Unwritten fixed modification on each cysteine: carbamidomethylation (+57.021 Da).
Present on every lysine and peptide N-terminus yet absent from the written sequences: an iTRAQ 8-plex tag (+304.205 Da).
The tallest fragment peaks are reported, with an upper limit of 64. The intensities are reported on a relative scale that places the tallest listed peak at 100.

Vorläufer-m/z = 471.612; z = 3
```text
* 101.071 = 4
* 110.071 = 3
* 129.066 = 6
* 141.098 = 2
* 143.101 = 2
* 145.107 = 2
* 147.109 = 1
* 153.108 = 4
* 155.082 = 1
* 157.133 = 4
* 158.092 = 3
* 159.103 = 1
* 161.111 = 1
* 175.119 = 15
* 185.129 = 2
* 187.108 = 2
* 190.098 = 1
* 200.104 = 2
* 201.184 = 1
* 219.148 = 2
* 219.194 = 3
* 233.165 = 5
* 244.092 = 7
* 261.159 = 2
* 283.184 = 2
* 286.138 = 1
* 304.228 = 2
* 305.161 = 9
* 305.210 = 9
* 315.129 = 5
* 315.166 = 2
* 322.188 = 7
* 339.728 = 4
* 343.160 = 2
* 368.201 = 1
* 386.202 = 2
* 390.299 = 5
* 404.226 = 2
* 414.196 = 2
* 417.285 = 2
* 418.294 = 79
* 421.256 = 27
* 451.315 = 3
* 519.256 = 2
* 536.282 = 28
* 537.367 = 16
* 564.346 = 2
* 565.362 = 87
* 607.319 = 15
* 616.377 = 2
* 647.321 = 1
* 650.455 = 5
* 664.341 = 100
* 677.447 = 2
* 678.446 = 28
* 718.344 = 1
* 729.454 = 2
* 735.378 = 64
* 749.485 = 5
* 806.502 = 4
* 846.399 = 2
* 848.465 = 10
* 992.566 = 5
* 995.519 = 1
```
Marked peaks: {"y1 +R": 175.119, "y2 +F": 322.188, "y3 +V": 421.256, "y4 +D": 536.282, "y5 +A": 607.319, "y6 +G": 664.341, "y7 +A": 735.378, "y8 +L": 848.465, "y9 +F": 995.519, "b1 +L": 418.294, "b2 +F": 565.362, "b3 +L": 678.446, "b4 +A": 749.485, "b5 +G": 806.502, "b7 +AD": 992.566, "y1-NH3": 158.092, "y2-NH3": 305.161, "y3-NH3": 404.226, "y4-NH3": 519.256, "y6-NH3": 647.321, "y7-NH3": 718.344, "a1": 390.299, "a2": 537.367, "a3": 650.455, "int AG-CO": 101.071, "int AG": 129.066, "int LA-CO": 157.133, "int LA": 185.129, "int AGA": 200.104, "int FL-CO": 233.165, "int GAD": 244.092, "int FL": 261.159, "int ADV": 286.138, "int AGAD": 315.129, "int GADV": 343.160, "intact tag": 305.210}
Putative peptide: LFLAGADVFR, very high, 99%
Modifications: only the fixed ones | Elemental formula: C60[13C]7H105N16[15N]O16 | Share of listed intensity explained: 91% | Order taken from the database: none

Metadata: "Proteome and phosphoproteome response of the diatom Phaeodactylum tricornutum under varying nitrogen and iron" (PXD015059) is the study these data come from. Sample organism: Phaeodactylum tricornutum. Recorded for this sample: material: cells. The protease here was trypsin. The instrument was LTQ Orbitrap Velos.